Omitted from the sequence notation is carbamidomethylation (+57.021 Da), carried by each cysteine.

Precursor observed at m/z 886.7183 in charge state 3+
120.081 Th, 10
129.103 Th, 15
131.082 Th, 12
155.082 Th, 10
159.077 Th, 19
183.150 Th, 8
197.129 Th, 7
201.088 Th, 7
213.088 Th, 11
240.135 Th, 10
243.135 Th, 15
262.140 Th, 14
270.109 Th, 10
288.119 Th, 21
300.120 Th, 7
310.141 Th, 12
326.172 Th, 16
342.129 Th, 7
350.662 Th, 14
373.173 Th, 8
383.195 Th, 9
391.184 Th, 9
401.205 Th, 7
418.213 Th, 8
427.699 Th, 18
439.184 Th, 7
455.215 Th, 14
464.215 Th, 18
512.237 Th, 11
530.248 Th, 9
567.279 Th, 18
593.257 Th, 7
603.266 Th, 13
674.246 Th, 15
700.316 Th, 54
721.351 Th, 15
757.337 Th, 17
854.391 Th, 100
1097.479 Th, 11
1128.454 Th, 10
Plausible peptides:
- SAELEFPLDEPDSMGADPGPPDEKD, highly likely, 90%
Mods: none
Elemental formula: C113H168N26O46S
Calculated mass: 2657.1327 Da
Precursor mass error: +0.1 ppm
Matched intensity: 85%
Bond coverage: 11 of 24
Source protein: Microprocessor complex subunit DGCR8 (DGCR8, Q8WYQ5)
Position in protein: 385-409
Neutral mass: 2657.133 Da
Stretches of unproven order: S1-A2, F6-M14, G15-D17, P21-D22, K24-D25
Fragment ions:
262.140 y2
391.184 y3
603.266 y5
700.316 y6
350.662 y6 2+
757.337 y7
854.391 y8
427.699 y8 2+
1097.479 y11
159.077 b2
288.119 b3
401.205 b4
530.248 b5
373.173 y3-H2O
270.109 b3-H2O
383.195 b4-H2O
512.237 b5-H2O
131.082 a2
155.082 internal-PG
201.088 internal-AE
213.088 internal-PD
243.135 internal-EL
300.120 internal-PDS
310.141 internal-PPD
326.172 internal-PLD
342.129 internal-DEP
439.184 internal-PPDE
455.215 internal-PLDE
464.215 internal-PGPPD
567.279 internal-PPDEK
593.257 internal-PGPPDE
120.081 imm(F)

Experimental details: The origin of the sample is Homo sapiens. Frag. method: HCD.